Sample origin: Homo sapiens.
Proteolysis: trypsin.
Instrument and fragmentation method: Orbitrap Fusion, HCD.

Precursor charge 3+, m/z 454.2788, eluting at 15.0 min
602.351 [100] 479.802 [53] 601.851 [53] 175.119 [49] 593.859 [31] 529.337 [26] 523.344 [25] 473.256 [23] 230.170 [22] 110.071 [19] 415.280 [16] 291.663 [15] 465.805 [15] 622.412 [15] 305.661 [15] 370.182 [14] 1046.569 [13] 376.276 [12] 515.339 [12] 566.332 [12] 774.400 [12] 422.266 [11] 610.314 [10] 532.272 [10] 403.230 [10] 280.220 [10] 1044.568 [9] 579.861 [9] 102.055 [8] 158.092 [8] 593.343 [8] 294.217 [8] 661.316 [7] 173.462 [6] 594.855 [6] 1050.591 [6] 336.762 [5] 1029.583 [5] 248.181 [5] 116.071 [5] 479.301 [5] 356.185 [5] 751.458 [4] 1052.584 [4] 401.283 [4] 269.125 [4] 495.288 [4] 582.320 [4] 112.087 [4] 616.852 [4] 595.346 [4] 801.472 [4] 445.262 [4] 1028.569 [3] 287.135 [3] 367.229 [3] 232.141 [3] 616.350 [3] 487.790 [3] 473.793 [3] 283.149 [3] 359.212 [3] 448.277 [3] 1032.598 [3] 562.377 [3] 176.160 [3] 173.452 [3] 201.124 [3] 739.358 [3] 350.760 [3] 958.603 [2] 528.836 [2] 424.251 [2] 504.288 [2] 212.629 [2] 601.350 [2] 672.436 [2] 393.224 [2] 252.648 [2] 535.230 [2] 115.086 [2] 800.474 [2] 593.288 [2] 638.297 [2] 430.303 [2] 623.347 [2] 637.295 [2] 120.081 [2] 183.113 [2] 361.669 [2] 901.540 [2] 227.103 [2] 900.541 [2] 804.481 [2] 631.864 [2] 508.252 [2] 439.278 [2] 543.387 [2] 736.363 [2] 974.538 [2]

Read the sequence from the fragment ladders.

Precursor record: m/z 454.2788 | charge 3+ | neutral mass 1359.815 Da.

In the y series, reading runs from the C-terminus and begins at water plus a proton (19.018):
y1 175.119: +156.101 = R
y3 403.230: +228.111 = a gap consistent with D + L/I, or E + V, or M + P
y4 532.272: +129.042 = E
y5 661.316: +129.044 = E
y6 774.400: +113.084 = L/I
Delta mass, final y ion to intact peptide (MH+): 586.42 = K(+229.16) with the terminal +229.16

Reading, N- to C-terminus: [TMT6plex]-K[TMT6plex]LEE[228.111]R (unresolved stretches are given as masses). L stands for leucine or isoleucine, which have the same mass.

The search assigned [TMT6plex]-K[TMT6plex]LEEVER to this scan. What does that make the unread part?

228.111: VE, 228.111 by calculation
The peptide's calculated mass is 1359.813 Da.

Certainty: very high, 99%
Fragment matches: b4^2 = 479.802, y1 = 175.119, b6^2 = 593.859, b5^2 = 529.337, tag ion = 230.170, b3^2 = 415.280, y6 = 774.400, y4 = 532.272, y3 = 403.230, Imm-E = 102.055, y1-NH3 = 158.092, b1^2 = 294.217, y5 = 661.316, Imm-R-NH3 = 112.087, y2-NH3 = 287.135, prec-H2O^3 = 448.277, b2^2 = 350.760, b4 = 958.603
Apparently also in the isolation window: [TMT6plex]-ENHEVFK[TMT6plex]/3 at m/z 454.26, with y1 = 376.276, b2 = 473.256, y2 = 523.344, b3 = 610.314, y3 = 622.412, b4 = 739.358, y4 = 751.458